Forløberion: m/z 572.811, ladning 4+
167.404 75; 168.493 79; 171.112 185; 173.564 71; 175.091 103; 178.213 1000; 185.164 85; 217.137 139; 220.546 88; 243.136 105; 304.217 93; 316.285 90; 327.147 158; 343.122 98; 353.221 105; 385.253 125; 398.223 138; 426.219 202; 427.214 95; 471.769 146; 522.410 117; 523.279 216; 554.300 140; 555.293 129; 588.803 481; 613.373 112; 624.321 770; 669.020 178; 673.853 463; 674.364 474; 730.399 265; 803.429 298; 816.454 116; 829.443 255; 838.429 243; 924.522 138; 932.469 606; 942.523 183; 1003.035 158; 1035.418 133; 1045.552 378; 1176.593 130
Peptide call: IGISK(gg)SELVAMLEEEELRK - 99%
Backbone bonds with an ion: 10 of 18 | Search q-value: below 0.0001 | Source protein: ADP-ribosylation factor-like protein 1 (ARL1, P40616) | Protein positions: 100-118 | Protein's organism: Homo sapiens | Measured neutral mass: 2287.215 Da
Ions assigned:
167.404 75 "n/a"; 168.493 79 "n/a"; 171.112 185 "b2"; 173.564 71 "n/a"; 175.091 103 "n/a"; 178.213 1000 "n/a"; 185.164 85 "n/a"; 217.137 139 "n/a"; 220.546 88 "n/a"; 243.136 105 "int EL"; 304.217 93 "n/a"; 316.285 90 "n/a"; 327.147 158 "n/a"; 343.122 98 "n/a"; 353.221 105 "b4-H2O"; 385.253 125 "n/a"; 398.223 138 "n/a"; 426.219 202 "n/a"; 427.214 95 "n/a"; 471.769 146 "b8++"; 522.410 117 "n/a"; 523.279 216 "y8++"; 554.300 140 "n/a"; 555.293 129 "n/a"; 588.803 481 "y9++"; 613.373 112 "b5"; 624.321 770 "y10++"; 669.020 178 "y16+++"; 673.853 463 "y11++"; 674.364 474 "n/a"; 730.399 265 "y12++"; 803.429 298 "y6"; 816.454 116 "n/a"; 829.443 255 "b7"; 838.429 243 "y14++"; 924.522 138 "b8-H2O"; 932.469 606 "y7"; 942.523 183 "b8"; 1003.035 158 "y16++"; 1035.418 133 "n/a"; 1045.552 378 "y8"; 1176.593 130 "y9"

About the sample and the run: The sample material stems from Homo sapiens. Digestion of the proteins employed trypsin. These are HCD spectra acquired on Orbitrap Fusion Lumos.